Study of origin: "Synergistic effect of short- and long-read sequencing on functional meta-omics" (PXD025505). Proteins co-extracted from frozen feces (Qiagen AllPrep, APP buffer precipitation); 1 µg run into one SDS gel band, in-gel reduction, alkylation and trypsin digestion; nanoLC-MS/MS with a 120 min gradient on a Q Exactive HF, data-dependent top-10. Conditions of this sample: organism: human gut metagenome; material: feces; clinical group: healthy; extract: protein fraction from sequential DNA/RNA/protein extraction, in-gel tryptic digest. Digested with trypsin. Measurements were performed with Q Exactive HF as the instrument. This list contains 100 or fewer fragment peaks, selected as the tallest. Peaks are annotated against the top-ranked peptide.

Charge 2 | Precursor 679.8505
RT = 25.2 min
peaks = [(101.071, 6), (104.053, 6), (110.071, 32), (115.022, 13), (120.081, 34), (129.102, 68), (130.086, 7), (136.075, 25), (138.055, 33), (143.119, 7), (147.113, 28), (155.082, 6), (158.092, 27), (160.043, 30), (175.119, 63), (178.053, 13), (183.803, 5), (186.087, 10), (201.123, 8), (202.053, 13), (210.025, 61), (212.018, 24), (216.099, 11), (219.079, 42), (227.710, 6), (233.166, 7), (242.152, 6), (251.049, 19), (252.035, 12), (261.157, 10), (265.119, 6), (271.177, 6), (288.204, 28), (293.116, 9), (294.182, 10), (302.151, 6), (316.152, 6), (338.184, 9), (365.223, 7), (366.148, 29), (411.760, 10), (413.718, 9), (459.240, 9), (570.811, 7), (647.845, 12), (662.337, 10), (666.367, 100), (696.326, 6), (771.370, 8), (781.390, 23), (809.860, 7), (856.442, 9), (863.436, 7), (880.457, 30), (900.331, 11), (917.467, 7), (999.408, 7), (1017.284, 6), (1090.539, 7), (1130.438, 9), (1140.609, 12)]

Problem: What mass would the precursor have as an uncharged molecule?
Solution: 1357.686 Da, obtained as 2 × (m/z − 1.00728).

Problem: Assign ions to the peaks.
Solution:
- y1 +R, 175.119
- y5, 666.367
- y6 +D, 781.390
- y7 +V, 880.457
- y9 +FI, 1140.609
- y9 2+, 570.811
- b2 +AM(+15.99), 219.079
- b3 +F, 366.148
- y1-NH3, 158.092
- y7-NH3, 863.436
- b2-CH4SO, 155.082
- b3-CH4SO, 302.151
- precursor-CH4SO 2+, 647.845
- imm M, 104.053
- imm H, 110.071
- imm F, 120.081

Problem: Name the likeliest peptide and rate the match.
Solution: AM(+15.99)FIVDPHKER
How sure: 0.99

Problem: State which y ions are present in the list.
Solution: y1, y5, y6, y7 and y9.

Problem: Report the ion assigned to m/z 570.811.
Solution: Identity of m/z 570.811: y9 2+ - the last 9 residues (FIVDPHKER), charge 2+.

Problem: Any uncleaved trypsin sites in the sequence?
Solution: Yes, 1: after K9.